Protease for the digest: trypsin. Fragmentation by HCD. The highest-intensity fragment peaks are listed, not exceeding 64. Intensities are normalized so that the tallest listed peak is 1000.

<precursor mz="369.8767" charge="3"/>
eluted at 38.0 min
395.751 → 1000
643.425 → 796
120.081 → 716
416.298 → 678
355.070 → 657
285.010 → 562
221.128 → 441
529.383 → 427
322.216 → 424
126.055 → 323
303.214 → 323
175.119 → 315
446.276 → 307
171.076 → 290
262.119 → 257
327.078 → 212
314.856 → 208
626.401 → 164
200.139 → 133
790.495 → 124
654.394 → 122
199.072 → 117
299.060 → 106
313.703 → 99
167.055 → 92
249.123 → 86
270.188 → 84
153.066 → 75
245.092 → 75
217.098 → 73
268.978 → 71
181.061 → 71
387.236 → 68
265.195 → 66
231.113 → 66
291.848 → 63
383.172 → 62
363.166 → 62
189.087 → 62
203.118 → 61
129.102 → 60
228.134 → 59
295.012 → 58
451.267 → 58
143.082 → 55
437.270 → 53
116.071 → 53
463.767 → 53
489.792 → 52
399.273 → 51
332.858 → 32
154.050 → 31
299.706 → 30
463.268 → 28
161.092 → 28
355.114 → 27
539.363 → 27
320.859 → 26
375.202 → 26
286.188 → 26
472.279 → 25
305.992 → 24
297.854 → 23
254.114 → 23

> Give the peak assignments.
y1 +R at 175.119; y2 +K at 303.214; y3 +L at 416.298; y4 +I at 529.383; y4(2+) at 265.195; y5 +N at 643.425; y5(2+) at 322.216; y6 +F at 790.495; y6(2+) at 395.751; y7(2+) +T at 446.276; y7(3+) at 297.854; y8(2+) +S at 489.792; y2-NH3 at 286.188; y3-NH3 at 399.273; y3-NH3(2+) at 200.139; y5-NH3 at 626.401; y5-NH3(2+) at 313.703; y6-NH3(2+) at 387.236; y7-H2O(2+) at 437.270; b2-H2O at 199.072; a2 at 189.087; internal TF-CO at 221.128; internal NI at 228.134; internal TF-H2O at 231.113; internal TF at 249.123; internal FN at 262.119; internal TFN at 363.166; internal FNI at 375.202; Imm-F at 120.081

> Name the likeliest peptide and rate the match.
{"ESTFNILKR": "99%"}